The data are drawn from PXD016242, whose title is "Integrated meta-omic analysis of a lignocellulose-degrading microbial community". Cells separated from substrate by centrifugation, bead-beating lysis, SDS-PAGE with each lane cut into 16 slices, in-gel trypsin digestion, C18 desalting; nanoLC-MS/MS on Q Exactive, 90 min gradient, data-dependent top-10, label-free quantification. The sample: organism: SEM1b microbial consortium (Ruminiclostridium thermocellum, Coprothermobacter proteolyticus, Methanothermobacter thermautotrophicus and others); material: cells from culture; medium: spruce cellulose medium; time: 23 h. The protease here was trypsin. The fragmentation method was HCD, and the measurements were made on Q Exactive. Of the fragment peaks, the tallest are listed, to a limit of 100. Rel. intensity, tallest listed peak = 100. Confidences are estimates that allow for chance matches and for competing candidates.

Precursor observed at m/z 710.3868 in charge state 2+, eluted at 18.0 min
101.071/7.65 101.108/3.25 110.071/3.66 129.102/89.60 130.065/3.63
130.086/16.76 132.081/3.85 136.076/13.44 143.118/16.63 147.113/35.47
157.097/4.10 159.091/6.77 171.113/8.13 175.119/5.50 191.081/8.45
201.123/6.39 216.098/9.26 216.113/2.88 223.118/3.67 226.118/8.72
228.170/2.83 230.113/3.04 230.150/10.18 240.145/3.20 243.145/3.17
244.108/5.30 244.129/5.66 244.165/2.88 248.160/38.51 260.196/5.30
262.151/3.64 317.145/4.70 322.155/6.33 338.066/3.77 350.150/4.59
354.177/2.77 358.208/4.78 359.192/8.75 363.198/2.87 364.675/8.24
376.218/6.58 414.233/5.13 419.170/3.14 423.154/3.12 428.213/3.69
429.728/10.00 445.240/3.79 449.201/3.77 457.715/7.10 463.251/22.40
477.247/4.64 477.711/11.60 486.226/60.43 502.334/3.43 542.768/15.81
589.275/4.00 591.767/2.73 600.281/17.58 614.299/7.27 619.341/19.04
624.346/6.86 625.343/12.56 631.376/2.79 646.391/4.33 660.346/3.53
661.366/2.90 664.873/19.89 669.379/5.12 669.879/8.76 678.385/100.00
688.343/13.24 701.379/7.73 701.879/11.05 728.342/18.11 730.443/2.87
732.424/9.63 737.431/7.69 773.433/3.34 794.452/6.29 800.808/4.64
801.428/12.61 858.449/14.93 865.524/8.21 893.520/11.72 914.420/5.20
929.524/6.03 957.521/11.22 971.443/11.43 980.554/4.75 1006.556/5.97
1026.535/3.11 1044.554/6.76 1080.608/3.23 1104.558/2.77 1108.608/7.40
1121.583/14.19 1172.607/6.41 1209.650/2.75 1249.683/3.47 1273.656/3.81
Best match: M(ox)RDVAVIGVSQTK
Confidence: very strong
Modified residues: oxidation on M1
Chemical formula: C59H106N18O20S
Theoretical neutral mass: 1418.7551 Da
Intensity explained: 57%
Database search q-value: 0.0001
Protein's organism: Methanothermobacter thermautotrophicus
Order not fixed by the main ion series: M1-D3, V4-A5
Explained peaks: y1 = 147.113; y2 = 248.160; y3 = 376.218; y4 = 463.251; y6 = 619.341; y7 = 732.424; b3 = 419.170; b5 = 589.275; b6 = 688.343; b7 = 801.428; b8 = 858.449; b8++ = 429.728; b9 = 957.521; b10 = 1044.554; b11 = 1172.607; b12 = 1273.656; y1-H2O = 129.102; y1-NH3 = 130.086; y2-H2O = 230.150; y3-H2O = 358.208; y3-NH3 = 359.192; y4-H2O = 445.240; b2-CH4SO = 240.145; b6-CH4SO = 624.346; b7-CH4SO = 737.431; b8-CH4SO = 794.452; b9-CH4SO = 893.520; b10-CH4SO = 980.554; b10-H2O = 1026.535; b11-CH4SO = 1108.608; b12-CH4SO = 1209.650; a6 = 660.346; a7 = 773.433; a9 = 929.524; parent-CH4SO++ = 678.385; parent-H2O++ = 701.379; int. GVS-H2O = 226.118; int. GVS = 244.129; int. SQT = 317.145; imm. Q = 101.071; imm. K = 101.108; parent-H2O++ 13C = 701.879